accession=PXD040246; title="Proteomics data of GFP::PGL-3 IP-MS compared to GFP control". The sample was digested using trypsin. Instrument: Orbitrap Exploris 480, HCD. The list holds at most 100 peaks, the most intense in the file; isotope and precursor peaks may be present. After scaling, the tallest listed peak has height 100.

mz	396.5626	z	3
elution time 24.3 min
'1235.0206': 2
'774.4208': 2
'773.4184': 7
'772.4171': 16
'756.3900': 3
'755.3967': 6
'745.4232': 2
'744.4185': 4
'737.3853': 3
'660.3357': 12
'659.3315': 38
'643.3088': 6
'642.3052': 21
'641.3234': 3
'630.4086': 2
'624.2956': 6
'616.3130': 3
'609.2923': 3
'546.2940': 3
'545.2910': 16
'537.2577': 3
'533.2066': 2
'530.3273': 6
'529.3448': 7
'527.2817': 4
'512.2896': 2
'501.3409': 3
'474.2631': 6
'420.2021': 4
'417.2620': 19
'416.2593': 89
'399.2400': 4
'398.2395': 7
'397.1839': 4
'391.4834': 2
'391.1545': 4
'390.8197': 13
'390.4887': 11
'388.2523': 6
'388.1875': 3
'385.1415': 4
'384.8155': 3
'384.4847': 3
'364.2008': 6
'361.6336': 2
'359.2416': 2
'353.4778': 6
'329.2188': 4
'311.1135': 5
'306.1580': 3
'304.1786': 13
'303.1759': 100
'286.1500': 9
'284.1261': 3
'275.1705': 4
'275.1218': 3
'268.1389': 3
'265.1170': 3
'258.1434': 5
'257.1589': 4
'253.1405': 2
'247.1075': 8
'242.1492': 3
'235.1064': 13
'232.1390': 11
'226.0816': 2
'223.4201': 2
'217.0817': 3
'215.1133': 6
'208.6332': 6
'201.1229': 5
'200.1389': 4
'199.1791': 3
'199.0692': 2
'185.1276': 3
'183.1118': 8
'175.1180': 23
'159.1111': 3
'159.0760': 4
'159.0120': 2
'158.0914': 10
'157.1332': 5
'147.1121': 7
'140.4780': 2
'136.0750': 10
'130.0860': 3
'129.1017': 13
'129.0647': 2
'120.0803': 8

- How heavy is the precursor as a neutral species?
  1186.666 Da, where the mass equals 3 times (m/z − 1.00728).

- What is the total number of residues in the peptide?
  11 amino acid residues.

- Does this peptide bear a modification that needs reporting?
  No modification to report.

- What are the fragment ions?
    129.0647 internal-AG
  157.1332 internal-IA-28
  158.0914 y1-17
  175.1180 y1
  183.1118 internal-SL-18
  185.1276 internal-IA
  199.0692 internal-SE-18
  201.1229 internal-SL
  208.6332 y4(2+)
  215.1133 y2-17
  217.0817 internal-SE
  232.1390 y2
  242.1492 internal-IAG
  286.1500 y3-17
  303.1759 y3
  304.1786 y3 isotope
  329.2188 b3
  398.2395 b4-18
  399.2400 b4-18 isotope
  416.2593 y4
  417.2620 y4 isotope
  527.2817 b5-18
  529.3448 y5
  545.2910 b5
  546.2940 b5 isotope
  641.3234 b6-18
  642.3052 b6-17
  643.3088 b6-17 isotope
  659.3315 b6
  660.3357 b6 isotope
  744.4185 a7
  745.4232 a7 isotope
  755.3967 b7-17
  772.4171 b7
  773.4184 b7 isotope
  774.4208 b7 2nd isotope

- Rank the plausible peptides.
  KSLSENIIAGR
Confidence: 0.99
Other contenders: n/a

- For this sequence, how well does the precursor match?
  A theoretical m/z of 396.5629 puts the error at -0.9 ppm.